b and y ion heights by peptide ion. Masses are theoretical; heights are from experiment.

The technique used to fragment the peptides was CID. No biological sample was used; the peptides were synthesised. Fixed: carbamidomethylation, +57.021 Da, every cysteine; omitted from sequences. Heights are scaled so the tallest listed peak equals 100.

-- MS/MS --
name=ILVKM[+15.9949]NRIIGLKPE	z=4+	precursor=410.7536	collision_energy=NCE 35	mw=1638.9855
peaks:
> '227.175' '4' b2
> '366.567' '1' b9(3+)
> '436.263' '1' b7(2+)
> '438.924' '3' y11(3+)
> '471.946' '100' y12(3+)
> '492.805' '2' b8(2+)
> '509.641' '58' y13(3+)
> '543.314' '3' y5
> '593.834' '1' y10(2+)

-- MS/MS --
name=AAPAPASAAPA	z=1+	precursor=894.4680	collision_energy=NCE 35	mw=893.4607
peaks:
> '408.224' '2' b5
> '566.293' '11' b7
> '637.330' '100' b8
> '655.341' '2' y8
> '708.367' '19' b9
> '752.394' '79' y9
> '805.420' '17' b10
> '823.431' '4' y10

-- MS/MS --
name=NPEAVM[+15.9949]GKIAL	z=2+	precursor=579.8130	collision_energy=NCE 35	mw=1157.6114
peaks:
> '203.139' '9' y2
> '212.103' '5' b2
> '316.223' '3' y3
> '324.691' '1' y6(2+)
> '341.146' '2' b3
> '412.183' '5' b4
> '422.205' '8' b8(2+)
> '444.318' '3' y4
> '474.265' '2' y9(2+)
> '478.747' '23' b9(2+)
> '501.340' '9' y5
> '511.251' '6' b5
> '514.266' '100' b10(2+)
> '522.792' '16' y10(2+)
> '648.375' '5' y6
> '658.286' '6' b6
> '715.308' '2' b7
> '747.443' '7' y7
> '818.480' '4' y8
> '843.403' '11' b8
> '947.523' '5' y9
> '956.487' '25' b9
> '1027.524' '8' b10

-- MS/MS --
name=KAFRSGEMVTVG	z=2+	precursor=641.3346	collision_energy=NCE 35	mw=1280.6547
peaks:
> '276.155' '4' y3
> '375.224' '1' y4
> '388.706' '1' b7(2+)
> '454.226' '5' b8(2+)
> '503.761' '48' b9(2+)
> '506.264' '2' y5
> '554.284' '73' b10(2+)
> '577.287' '3' y11(2+)
> '590.341' '17' b5
> '603.819' '100' b11(2+)
> '776.405' '8' b7
> '779.360' '1' y8
> '907.445' '11' b8
> '935.461' '1' y9
> '1006.514' '35' b9
> '1082.530' '3' y10
> '1107.562' '7' b10
> '1153.567' '10' y11